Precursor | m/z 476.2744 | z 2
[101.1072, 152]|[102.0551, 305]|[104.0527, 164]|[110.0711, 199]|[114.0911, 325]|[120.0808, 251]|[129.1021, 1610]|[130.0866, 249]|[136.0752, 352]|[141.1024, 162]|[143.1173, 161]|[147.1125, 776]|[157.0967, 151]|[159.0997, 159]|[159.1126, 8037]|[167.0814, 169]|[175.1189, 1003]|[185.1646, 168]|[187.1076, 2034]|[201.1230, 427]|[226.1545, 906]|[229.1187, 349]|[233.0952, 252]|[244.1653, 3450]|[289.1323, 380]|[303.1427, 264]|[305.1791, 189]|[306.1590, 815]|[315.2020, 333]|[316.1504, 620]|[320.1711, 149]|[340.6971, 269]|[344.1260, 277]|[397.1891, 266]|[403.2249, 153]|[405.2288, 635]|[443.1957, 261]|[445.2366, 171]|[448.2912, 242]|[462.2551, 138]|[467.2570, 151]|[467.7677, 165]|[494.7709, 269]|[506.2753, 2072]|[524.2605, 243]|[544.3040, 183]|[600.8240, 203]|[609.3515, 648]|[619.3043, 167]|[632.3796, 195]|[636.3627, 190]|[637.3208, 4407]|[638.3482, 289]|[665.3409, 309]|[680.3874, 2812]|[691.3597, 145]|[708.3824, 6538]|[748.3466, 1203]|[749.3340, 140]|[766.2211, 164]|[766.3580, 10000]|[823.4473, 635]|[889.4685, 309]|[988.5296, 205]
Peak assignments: 147.1125 [y1] | 244.1653 [y2] | 315.2020 [y3] | 632.3796 [y6] | 320.1711 [b2] | 524.2605 [b4] | 708.3824 [b6] | 403.2249 [b7^2] | 129.1021 [y1-H2O] | 130.0866 [y1-NH3] | 226.1545 [y2-H2O] | 303.1427 [b2-NH3] | 691.3597 [b6-NH3] | 680.3874 [a6] | 101.1072 [imm(K)] | 120.0808 [imm(F)] | 136.0752 [imm(Y)]
Proposed sequence: YRFGLAPK (prob. 99%)
Modified residues: none
Monoisotopic mass: 950.5338 Da
Precursor mass error: +0.5 ppm
Cleavages seen: 5 of 7
Likely interfering peptide: SVEMTVMR, charge 2, m/z 476.73; its peaks: 175.1189 [y1] | 187.1076 [b2] | 306.1590 [y2] | 316.1504 [b3] | 405.2288 [y3] | 506.2753 [y4] | 766.3580 [y6]

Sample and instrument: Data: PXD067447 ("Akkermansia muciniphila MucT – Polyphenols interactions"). Sample organism: Akkermansia muciniphila ATCC BAA-835. Conditions of this sample: strain: MucT (ATCC BAA-835); material: cells; medium: basal medium; treatment: vehicle control; time: 21 h. The protein sample was treated with trypsin for digestion. Spectra were acquired by HCD fragmentation; the instrument was Orbitrap Exploris 480.